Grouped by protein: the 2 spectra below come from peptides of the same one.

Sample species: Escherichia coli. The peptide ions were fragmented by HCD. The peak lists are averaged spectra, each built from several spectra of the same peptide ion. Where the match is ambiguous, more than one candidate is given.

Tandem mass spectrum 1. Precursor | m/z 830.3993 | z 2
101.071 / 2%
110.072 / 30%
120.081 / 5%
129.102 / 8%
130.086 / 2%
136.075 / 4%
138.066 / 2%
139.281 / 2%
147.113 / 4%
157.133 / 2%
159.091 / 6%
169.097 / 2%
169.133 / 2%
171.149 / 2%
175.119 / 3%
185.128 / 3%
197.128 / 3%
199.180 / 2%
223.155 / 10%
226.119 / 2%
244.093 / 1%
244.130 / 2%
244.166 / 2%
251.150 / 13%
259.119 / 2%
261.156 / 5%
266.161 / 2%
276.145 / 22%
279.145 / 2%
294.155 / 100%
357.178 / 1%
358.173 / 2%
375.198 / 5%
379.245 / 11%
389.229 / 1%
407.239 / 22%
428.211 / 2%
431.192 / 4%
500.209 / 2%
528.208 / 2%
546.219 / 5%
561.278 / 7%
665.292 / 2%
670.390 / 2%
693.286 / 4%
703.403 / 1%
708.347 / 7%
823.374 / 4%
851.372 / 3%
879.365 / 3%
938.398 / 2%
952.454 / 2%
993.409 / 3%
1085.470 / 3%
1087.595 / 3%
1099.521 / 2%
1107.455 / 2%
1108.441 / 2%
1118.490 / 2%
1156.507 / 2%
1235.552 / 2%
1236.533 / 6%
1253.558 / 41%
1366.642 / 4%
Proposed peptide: GVHLPAFDDFWNNK - high
Identified fragments:
110.072 H immonium
120.081 F immonium
129.102 a(2)
130.086 y(1)-NH3
147.113 y(1)
159.091 W immonium
169.097 int(PA)
223.155 int(HL-CO)
244.130 y(2)-NH3
251.150 int(HL)
261.156 y(2)
266.161 a(3)
276.145 b(3)-H2O
294.155 b(3)
358.173 y(3)-NH3
375.198 y(3)
379.245 a(4)
389.229 b(4)-H2O
407.239 b(4)
431.192 int(PAFD)
546.219 int(PAFDD)
561.278 y(4)
693.286 int(PAFDDF)
708.347 y(5)
823.374 y(6)
938.398 y(7)
952.454 b(9)
1085.470 y(8)
1099.521 b(10)
1156.507 y(9)
1235.552 y(10)-H2O
1236.533 y(10)-NH3
1253.558 y(10)
1366.642 y(11)

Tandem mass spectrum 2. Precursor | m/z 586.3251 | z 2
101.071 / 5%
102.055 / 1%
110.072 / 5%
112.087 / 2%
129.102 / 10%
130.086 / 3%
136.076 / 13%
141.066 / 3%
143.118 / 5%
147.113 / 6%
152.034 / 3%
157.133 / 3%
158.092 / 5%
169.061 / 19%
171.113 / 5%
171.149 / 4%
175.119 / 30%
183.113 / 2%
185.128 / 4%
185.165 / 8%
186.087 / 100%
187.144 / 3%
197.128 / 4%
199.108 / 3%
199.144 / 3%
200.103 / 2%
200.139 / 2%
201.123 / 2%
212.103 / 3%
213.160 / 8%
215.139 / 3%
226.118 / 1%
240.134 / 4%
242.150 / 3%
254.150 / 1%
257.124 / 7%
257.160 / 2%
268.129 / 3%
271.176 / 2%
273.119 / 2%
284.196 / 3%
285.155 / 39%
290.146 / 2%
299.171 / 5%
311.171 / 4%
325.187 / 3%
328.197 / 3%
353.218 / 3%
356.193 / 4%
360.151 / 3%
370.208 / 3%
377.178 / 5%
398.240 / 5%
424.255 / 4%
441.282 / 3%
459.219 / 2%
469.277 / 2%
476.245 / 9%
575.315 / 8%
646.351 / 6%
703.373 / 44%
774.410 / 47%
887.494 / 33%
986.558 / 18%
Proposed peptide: GQVLAGAVVSDR - high
Identified fragments:
101.071 Q immonium
112.087 R-NH3 immonium
143.118 int(AV-CO)
157.133 int(LA-CO)
158.092 a(2)
169.061 b(2)-NH3
171.113 int(AV)
171.149 int(VV-CO)
175.119 y(1)
185.128 int(LA)
185.165 int(VL-CO)
186.087 b(2)
199.144 int(VV)
200.103 int(AGA)
213.160 int(VL)
242.150 int(LAG)
257.160 a(3)
268.129 b(3)-NH3
273.119 y(2)-NH3
284.196 int(VLA)
285.155 b(3)
290.146 y(2)
299.171 int(AGAV)
360.151 y(3)-NH3
377.178 y(3)
398.240 b(4)
441.282 a(5)
459.219 y(4)-NH3
469.277 b(5)
476.245 y(4)
575.315 y(5)
646.351 y(6)
703.373 y(7)
774.410 y(8)
887.494 y(9)
986.558 y(10)

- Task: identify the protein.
  Trimethylamine-N-oxide reductase 1 (torA, P33225).

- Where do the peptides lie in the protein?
  GVHLPAFDDFWNNK (605-618), GQVLAGAVVSDR (748-759).

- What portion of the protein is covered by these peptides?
  The peptides cover 26 of the 848 residues, i.e. 3%.